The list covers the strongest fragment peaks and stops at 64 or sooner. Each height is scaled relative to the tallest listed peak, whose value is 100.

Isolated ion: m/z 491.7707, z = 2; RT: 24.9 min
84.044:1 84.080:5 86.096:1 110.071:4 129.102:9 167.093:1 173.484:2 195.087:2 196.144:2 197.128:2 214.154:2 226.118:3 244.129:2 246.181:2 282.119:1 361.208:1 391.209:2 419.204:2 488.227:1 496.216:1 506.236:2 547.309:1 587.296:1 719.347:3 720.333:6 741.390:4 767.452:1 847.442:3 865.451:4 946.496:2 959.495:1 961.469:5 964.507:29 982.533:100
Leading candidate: QLGHSVDKV [confident, 99%]
Mass error: +2.5 ppm; Intensity explained: 67%; Backbone bonds with an ion: 5 of 8; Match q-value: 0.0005; Organism: Homo sapiens; Observed mass: 981.527 Da
Ion assignments:
84.044 1 Q-NH3 immonium
84.080 5 K-NH3 immonium
86.096 1 L/I immonium
110.071 4 H immonium
129.102 9 ?
167.093 1 ?
173.484 2 ?
195.087 2 ?
196.144 2 ?
197.128 2 ?
214.154 2 a(2)
226.118 3 ?
244.129 2 ?
246.181 2 y(2)
282.119 1 ?
361.208 1 y(3)
391.209 2 ?
419.204 2 b(4)-NH3
488.227 1 ?
496.216 1 ?
506.236 2 b(5)-NH3
547.309 1 y(5)
587.296 1 ?
719.347 3 b(7)-H2O
720.333 6 b(7)-NH3
741.390 4 y(7)
767.452 1 ?
847.442 3 b(8)-H2O
865.451 4 b(8)
946.496 2 ?
959.495 1 ?
961.469 5 ?
964.507 29 ?
982.533 100 precursor

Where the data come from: Species: Homo sapiens. The sample: run type: fraction series; strain: SK-N-MC expressing HLA-A*02:01; material: cells; health: Ewing sarcoma; treatment: untreated; extract: HLA class I peptides (bb7.2 immunoprecipitation); fraction: 1. Note that the peptides were measured with no protease digestion. Data were collected on Orbitrap Fusion.